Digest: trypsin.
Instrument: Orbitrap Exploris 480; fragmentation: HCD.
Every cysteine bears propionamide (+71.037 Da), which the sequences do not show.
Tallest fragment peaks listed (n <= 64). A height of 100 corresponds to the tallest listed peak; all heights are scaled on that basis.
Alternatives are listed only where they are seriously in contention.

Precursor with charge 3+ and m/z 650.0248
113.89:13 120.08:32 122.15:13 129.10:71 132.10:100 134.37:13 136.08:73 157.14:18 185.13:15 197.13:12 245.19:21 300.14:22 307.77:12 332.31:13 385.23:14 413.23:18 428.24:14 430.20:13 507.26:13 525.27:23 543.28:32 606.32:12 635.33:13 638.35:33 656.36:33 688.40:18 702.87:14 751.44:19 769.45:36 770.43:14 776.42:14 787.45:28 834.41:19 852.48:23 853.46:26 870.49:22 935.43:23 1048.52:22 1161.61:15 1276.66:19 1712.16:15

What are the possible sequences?
EGDKLLLTYQDKPMAIL
Probability correct: 99%

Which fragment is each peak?
132.10,y(1)
136.08,Imm-Y
157.14,internal-AI-CO
185.13,internal-AI
245.19,y(2)
300.14,internal-PMA
385.23,b(7)^2+
430.20,b(4)
525.27,b(5)-H2O
543.28,b(5)
638.35,b(6)-H2O
656.36,b(6)
702.87,b(12)^2+
751.44,b(7)-H2O
769.45,b(7)
787.45,y(7)
852.48,b(8)-H2O
853.46,b(8)-NH3
870.49,b(8)
1161.61,b(10)
1276.66,b(11)

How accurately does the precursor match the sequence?
The calculated m/z is 650.0202, so the error is +7.1 ppm.

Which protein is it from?
sulfate adenylyltransferase (SAMN02745219_03055, A0A1M6L4S9, Desulfofundulus thermosubterraneus), residues 96 to 112.

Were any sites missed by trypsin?
1, located after K4.

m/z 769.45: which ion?
The ion observed at m/z 769.45 is b(7). It represents the first 7 residues (EGDKLLL), charge 1+.